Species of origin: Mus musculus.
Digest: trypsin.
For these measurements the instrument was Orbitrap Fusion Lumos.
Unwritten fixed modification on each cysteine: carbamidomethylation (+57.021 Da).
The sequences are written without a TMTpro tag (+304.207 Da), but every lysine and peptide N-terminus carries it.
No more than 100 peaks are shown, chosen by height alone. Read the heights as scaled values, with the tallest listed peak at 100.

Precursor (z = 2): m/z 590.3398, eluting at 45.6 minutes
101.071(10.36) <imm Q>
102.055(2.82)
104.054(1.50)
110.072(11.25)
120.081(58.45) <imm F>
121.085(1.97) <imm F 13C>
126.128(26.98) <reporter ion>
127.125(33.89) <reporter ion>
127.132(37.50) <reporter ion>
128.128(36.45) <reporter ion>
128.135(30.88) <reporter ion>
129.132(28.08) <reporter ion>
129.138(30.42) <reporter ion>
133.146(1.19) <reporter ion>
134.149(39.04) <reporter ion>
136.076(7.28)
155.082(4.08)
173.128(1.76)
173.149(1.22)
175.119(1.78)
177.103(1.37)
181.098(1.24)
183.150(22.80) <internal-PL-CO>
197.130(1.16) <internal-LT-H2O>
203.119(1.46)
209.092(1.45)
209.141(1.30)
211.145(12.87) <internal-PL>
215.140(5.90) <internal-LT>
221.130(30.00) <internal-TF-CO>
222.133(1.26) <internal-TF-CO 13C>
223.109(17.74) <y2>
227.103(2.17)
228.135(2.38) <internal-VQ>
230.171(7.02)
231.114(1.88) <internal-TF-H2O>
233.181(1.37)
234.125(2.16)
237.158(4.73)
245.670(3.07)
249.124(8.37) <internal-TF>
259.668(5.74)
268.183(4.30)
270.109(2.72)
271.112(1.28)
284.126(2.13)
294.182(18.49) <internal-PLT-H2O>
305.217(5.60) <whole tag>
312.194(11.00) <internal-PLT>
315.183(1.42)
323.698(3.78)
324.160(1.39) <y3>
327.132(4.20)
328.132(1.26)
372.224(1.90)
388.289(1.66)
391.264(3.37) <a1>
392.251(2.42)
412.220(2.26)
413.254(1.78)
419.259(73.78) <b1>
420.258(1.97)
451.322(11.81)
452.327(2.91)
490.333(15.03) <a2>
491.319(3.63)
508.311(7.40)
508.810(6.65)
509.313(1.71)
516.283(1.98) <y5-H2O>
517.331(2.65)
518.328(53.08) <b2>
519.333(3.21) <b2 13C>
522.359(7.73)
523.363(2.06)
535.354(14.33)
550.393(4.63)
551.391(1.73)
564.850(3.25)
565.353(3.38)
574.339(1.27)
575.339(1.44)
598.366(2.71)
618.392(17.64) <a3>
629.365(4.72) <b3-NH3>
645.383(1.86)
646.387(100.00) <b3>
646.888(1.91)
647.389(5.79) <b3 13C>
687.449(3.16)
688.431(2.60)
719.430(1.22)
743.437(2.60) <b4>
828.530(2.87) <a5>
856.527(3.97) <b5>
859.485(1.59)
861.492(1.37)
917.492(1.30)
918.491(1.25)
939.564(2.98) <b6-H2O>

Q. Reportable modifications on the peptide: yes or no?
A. No, none to report.

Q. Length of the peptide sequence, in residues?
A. 8 amino acid residues.

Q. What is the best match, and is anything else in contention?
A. {"NVQPLTFG": "high, 99%"}

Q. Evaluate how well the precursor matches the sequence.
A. +2.6 ppm, based on a calculated m/z of 590.3383.

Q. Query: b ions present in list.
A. b1, b2, b3, b4 and b5.